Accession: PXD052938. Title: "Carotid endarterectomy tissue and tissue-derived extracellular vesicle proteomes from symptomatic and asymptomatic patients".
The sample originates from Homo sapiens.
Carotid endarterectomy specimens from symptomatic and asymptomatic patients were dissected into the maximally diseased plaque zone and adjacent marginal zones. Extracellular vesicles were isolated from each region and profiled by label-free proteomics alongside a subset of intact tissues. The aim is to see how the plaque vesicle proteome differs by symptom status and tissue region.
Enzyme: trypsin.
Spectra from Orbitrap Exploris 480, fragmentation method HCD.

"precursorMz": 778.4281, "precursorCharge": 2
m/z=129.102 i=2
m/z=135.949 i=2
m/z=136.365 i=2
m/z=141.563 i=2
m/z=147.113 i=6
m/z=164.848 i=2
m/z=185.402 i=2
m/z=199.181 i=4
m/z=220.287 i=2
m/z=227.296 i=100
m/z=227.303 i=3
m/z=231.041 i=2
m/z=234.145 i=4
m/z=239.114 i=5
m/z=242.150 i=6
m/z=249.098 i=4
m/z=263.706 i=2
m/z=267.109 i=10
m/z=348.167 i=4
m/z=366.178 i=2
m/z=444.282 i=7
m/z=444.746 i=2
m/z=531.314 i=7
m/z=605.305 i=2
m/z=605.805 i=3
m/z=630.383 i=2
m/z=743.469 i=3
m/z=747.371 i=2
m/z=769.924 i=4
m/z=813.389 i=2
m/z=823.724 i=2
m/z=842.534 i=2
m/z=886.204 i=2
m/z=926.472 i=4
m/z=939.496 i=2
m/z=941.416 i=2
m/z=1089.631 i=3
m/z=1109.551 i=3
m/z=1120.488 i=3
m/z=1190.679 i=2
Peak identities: 129.102: y1-H2O, 147.113: y1, 234.145: y2, 239.114: a2, 249.098: b2-H2O, 267.109: b2, 348.167: b3-H2O, 366.178: b3, 444.282: y4, 531.314: y5, 630.383: y6, 743.469: y7, 813.389: b7, 842.534: y8, 926.472: b8, 1089.631: y10, 1190.679: y11
Match: HEVTGW[Trp->Kynurenin]VLVSPLSK (good)
Modifications: oxidation to kynurenine on W6; Elemental formula: C71H114N18O21; Monoisotopic mass: 1554.8406 Da; Share of listed intensity explained: 31%; Bond coverage: 10 of 13; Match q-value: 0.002; Source protein: Insulin-like growth factor-binding protein 7 (IGFBP7, Q16270); Position in protein: 227-240